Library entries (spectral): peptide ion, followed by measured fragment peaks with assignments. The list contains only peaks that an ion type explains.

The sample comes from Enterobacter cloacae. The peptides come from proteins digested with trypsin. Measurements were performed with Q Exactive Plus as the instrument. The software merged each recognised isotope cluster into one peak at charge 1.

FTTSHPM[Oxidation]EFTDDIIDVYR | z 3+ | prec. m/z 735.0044
175.120 21 y1
201.124 9 internal DI-CO
217.080 5 internal TD
221.129 22 a2
229.119 6 internal DI
249.123 14 b2
321.155 7 y2-NH3
326.144 4 internal TSH
332.108 7 internal TDD
338.183 7 y2
420.222 4 y3-NH3
437.252 39 y3
552.279 65 y4
556.250 8 b5-H2O
574.265 7 b5
665.364 100 y5
713.285 3 b12 2+
778.448 26 y6
818.348 7 b7
883.403 8 b8-CH4SO
893.474 27 y7
919.399 4 a8
947.394 27 b8
1008.502 41 y8
1094.468 8 b9
1109.553 23 y9
1425.564 40 b12
2055.925 11 y17
Confidence in the match: very high

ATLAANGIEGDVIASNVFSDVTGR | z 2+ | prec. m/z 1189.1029
175.119 4 y1
232.140 6 y2
268.166 14 b3-H2O
286.177 9 b3
333.189 13 y3
339.203 4 b4-H2O
357.215 17 b4
410.244 4 b5-H2O
428.251 5 b5
432.257 17 y4
524.288 3 b6-H2O
525.270 7 b6-NH3
547.286 4 y5
581.306 4 b7-H2O
582.289 8 b7-NH3
599.317 8 b7
634.319 18 y6
694.393 4 b8-H2O
695.380 6 b8-NH3
781.387 28 y7
823.429 4 b9-H2O
880.455 10 y8
994.496 16 y9
1013.500 4 b11
1081.527 35 y10
1094.548 4 b12-H2O
1152.565 75 y11
1265.652 52 y12
1364.722 28 y13
1479.737 14 y14
1536.765 71 y15
1647.802 5 y16-H2O
1665.811 100 y16
1835.915 42 y18
1949.959 32 y19
2021.016 7 y20
Confidence in the match: very high

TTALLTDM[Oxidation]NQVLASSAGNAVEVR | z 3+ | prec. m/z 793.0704
175.120 11 y1
185.092 13 b2-H2O
185.129 13 internal AL
203.103 6 b2
256.130 27 b3-H2O
274.141 21 b3
274.187 17 y2
359.229 8 a4
369.215 6 b4-H2O
387.224 25 b4
403.231 14 y3
482.300 8 b5-H2O
500.310 21 b5
502.302 12 y4
505.174 6 internal DM[Oxidation]NQ
573.339 11 y5
687.382 16 y6
744.402 100 y7
815.439 53 y8
885.448 6 y9-NH3
902.469 54 y9
972.484 7 y10-NH3
977.460 6 b9
989.503 83 y10
1043.523 10 y11-NH3
1060.540 78 y11
1087.514 10 b10-H2O
1105.521 59 b10
1156.604 7 y12-NH3
1173.625 57 y12
1176.597 6 a11
1186.573 12 b11-H2O
1204.592 44 b11
1272.695 9 y13
Confidence in the match: very high

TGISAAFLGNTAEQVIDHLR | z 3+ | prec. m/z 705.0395
159.077 17 b2
175.119 19 y1
201.124 8 internal IS
216.098 7 internal NT
219.114 7 internal AF
230.114 12 internal SAA
272.160 12 b3
288.203 6 y2
290.150 6 internal AAF
341.183 6 b4-H2O
359.190 6 b4
377.183 10 internal SAAF
403.232 8 internal AAFL
425.262 34 y3
483.256 6 b6-H2O
540.291 30 y4
653.375 34 y5
752.444 22 y6
880.502 23 y7
1009.546 39 y8
1080.582 39 y9
1181.633 28 y10
1295.673 15 y11
1335.673 22 y12-NH3
1352.696 100 y12
1465.778 51 y13
1595.829 12 y14-NH3
1612.847 28 y14
1683.887 24 y15
1754.924 11 y16
1824.939 12 y17-NH3
1841.961 29 y17
Confidence in the match: very high